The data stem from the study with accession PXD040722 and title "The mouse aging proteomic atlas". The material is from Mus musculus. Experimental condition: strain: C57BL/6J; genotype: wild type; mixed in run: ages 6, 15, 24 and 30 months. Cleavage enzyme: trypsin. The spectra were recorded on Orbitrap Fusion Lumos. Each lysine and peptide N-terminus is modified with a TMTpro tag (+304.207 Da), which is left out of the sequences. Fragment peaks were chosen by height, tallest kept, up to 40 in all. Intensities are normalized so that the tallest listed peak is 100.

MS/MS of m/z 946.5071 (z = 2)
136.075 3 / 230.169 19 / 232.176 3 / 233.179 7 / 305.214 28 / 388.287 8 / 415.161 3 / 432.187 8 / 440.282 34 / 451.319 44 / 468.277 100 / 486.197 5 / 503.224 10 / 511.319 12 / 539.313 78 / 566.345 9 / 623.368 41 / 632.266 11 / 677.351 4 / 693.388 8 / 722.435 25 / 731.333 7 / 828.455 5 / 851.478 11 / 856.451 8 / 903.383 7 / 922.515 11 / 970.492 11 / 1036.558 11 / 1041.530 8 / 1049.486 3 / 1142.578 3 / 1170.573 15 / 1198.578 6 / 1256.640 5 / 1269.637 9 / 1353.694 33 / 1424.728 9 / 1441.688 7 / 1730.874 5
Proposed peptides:
- YAPGYNAEVGDK 0.99
Elemental formula: C73[13C]14H132N16[15N]4O26
Calculated mass: 1890.9973 Da
Mass error: +1.3 ppm
Matched intensity: 88%
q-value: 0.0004
Protein: NADH dehydrogenase [ubiquinone] 1 alpha subcomplex subunit 10, mitochondrial (Ndufa10, Q99LC3)
Position in protein: 339-350
What each peak is:
468.277 → b1
539.313 → b2
451.319 → y1
623.368 → y3
440.282 → a1
1353.694 → y10
305.214 → tag ion
722.435 → y4
1170.573 → b8
511.319 → a2
922.515 → y6
970.492 → b6
1036.558 → y7
851.478 → y5
632.266 → int. PGYNAE
503.224 → int. PGYNA
1424.728 → y11
566.345 → y2
1269.637 → b9
693.388 → b4
432.187 → int. PGYN
1041.530 → b7
856.451 → b5
1441.688 → b11
1256.640 → y9
828.455 → a5
677.351 → y10 2+
1142.578 → a8
136.075 → imm Y